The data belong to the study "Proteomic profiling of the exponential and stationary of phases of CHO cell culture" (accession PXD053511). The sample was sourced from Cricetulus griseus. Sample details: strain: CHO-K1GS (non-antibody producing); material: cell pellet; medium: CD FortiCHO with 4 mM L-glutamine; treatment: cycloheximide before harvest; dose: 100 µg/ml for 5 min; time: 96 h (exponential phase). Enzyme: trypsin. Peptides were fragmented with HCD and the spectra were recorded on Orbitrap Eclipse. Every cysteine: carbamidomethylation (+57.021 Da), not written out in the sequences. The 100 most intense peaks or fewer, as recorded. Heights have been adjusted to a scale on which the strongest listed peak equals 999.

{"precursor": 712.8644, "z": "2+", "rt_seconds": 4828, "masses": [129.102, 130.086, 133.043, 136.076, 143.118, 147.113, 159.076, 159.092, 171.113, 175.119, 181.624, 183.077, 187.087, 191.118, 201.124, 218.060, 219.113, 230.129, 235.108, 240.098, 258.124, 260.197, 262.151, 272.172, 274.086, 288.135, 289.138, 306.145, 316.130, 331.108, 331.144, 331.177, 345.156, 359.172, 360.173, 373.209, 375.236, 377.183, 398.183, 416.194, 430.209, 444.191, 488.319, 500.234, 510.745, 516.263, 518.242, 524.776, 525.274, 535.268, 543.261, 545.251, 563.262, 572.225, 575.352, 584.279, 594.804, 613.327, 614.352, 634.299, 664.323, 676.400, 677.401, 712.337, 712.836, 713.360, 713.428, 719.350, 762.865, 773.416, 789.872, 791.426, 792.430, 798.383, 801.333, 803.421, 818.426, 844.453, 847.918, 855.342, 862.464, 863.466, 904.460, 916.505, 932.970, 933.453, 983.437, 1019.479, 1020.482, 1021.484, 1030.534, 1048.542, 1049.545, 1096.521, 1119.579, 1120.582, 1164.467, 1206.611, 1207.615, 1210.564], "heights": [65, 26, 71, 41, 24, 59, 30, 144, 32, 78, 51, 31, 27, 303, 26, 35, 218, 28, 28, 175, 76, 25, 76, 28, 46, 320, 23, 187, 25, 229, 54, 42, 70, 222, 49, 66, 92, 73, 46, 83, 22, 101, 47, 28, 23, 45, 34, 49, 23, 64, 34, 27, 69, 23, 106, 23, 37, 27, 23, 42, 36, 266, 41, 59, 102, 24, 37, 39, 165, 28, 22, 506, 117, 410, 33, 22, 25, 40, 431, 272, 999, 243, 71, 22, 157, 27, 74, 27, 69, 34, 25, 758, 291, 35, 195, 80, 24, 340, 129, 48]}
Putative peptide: AFSAWADTSILSR [99%]
Mods: none
Elemental formula: C64H97N17O20
Calculated mass: 1423.7096 Da
Mass error: +3.3 ppm
Matched intensity: 65%
Protein: Methylmalonate-semialdehyde/malonate-semialdehyde dehydrogenase [acylating], mitochondrial (Aldh6a1, A0A8C2N1P2)
Species: Cricetulus griseus
Precursor neutral mass: 1423.714 Da
Order not fixed by the main ion series: A1-F2
Peaks accounted for:
m/z 159.076: internal-SA
m/z 159.092: Imm-W
m/z 175.119: y1
m/z 191.118: a2
m/z 201.124: internal-SI
m/z 219.113: b2
m/z 230.129: internal-AW-CO
m/z 235.108: internal-FS
m/z 258.124: internal-AW
m/z 262.151: y2
m/z 288.135: b3-H2O
m/z 289.138: b3-H2O M+1
m/z 306.145: b3
m/z 345.156: internal-SAW
m/z 359.172: b4-H2O
m/z 360.173: b4-H2O M+1
m/z 375.236: y3
m/z 377.183: b4
m/z 416.194: internal-SAWA
m/z 444.191: internal-AWAD
m/z 488.319: y4
m/z 516.263: y9-NH3^2
m/z 524.776: y9^2
m/z 525.274: y9^2 M+1
m/z 535.268: a5
m/z 545.251: b5-H2O
m/z 563.262: b5
m/z 575.352: y5
m/z 594.804: y11-H2O^2
m/z 634.299: b6
m/z 676.400: y6
m/z 677.401: y6 M+1
m/z 773.416: y7-H2O
m/z 791.426: y7
m/z 792.430: y7 M+1
m/z 844.453: y8-H2O
m/z 862.464: y8
m/z 863.466: y8 M+1
m/z 1030.534: y9-H2O
m/z 1048.542: y9
m/z 1049.545: y9 M+1
m/z 1119.579: y10
m/z 1120.582: y10 M+1
m/z 1206.611: y11
m/z 1207.615: y11 M+1